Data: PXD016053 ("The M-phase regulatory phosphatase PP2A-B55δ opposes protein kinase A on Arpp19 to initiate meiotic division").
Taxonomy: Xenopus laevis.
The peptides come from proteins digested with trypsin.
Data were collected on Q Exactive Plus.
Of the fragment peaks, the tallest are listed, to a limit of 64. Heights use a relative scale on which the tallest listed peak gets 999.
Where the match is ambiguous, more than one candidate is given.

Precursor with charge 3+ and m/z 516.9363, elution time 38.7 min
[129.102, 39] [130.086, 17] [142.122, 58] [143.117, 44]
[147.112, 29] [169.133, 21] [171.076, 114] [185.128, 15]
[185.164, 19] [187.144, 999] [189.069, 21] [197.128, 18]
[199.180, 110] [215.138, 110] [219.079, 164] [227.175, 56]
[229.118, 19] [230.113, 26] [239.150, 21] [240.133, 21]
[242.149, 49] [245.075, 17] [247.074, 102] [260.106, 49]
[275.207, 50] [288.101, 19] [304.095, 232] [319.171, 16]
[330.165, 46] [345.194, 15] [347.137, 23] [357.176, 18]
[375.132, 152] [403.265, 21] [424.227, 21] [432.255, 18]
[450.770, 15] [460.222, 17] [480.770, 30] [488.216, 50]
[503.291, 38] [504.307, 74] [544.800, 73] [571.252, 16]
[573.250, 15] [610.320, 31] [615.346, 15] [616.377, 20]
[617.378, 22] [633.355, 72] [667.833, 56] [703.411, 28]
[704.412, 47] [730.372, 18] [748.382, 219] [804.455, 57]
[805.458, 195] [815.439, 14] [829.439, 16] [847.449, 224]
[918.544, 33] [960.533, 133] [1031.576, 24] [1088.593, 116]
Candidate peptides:
  TIDMGALVDETQKK [99%]
Elemental formula: C65H113N17O24S; Precursor mass error: +0.4 ppm; Intensity explained: 75%; Bonds covered: 12 of 13; Observed mass: 1547.787 Da; Order not shown by the fragments: T1-I2
Annotation:
[129.102, 39][y1-H2O] [130.086, 17][y1-NH3] [142.122, 58][?] [143.117, 44][?]
[147.112, 29][y1] [169.133, 21][?] [171.076, 114][?] [185.128, 15][int(AL)]
[185.164, 19][?] [187.144, 999][a2] [189.069, 21][int(MG)] [197.128, 18][b2-H2O]
[199.180, 110][?] [215.138, 110][b2] [219.079, 164][int(DM-CO)] [227.175, 56][?]
[229.118, 19][int(ID)] [230.113, 26][int(TQ)] [239.150, 21][?] [240.133, 21][?]
[242.149, 49][int(GAL)] [245.075, 17][int(DE)] [247.074, 102][int(DM)] [260.106, 49][int(MGA)]
[275.207, 50][y2] [288.101, 19][?] [304.095, 232][int(DMG)] [319.171, 16][?]
[330.165, 46][b3] [345.194, 15][?] [347.137, 23][?] [357.176, 18][?]
[375.132, 152][int(DMGA)] [403.265, 21][y3] [424.227, 21][y7^2] [432.255, 18][?]
[450.770, 15][?] [460.222, 17][?] [480.770, 30][y8^2] [488.216, 50][?]
[503.291, 38][?] [504.307, 74][y4] [544.800, 73][y10^2] [571.252, 16][b6-H2O]
[573.250, 15][?] [610.320, 31][y11^2] [615.346, 15][y5-H2O] [616.377, 20][?]
[617.378, 22][?] [633.355, 72][y5] [667.833, 56][y12^2] [703.411, 28][?]
[704.412, 47][?] [730.372, 18][y6-H2O] [748.382, 219][y6] [804.455, 57][?]
[805.458, 195][?] [815.439, 14][?] [829.439, 16][y7-H2O] [847.449, 224][y7]
[918.544, 33][?] [960.533, 133][y8] [1031.576, 24][y9] [1088.593, 116][y10]
Apparently also in the isolation window: ILTSLALGSR [z=2] - 227.175 (b2) | 319.171 (y3) | 432.255 (y4) | 503.291 (y5) | 616.377 (y6) | 703.411 (y7) | 804.455 (y8)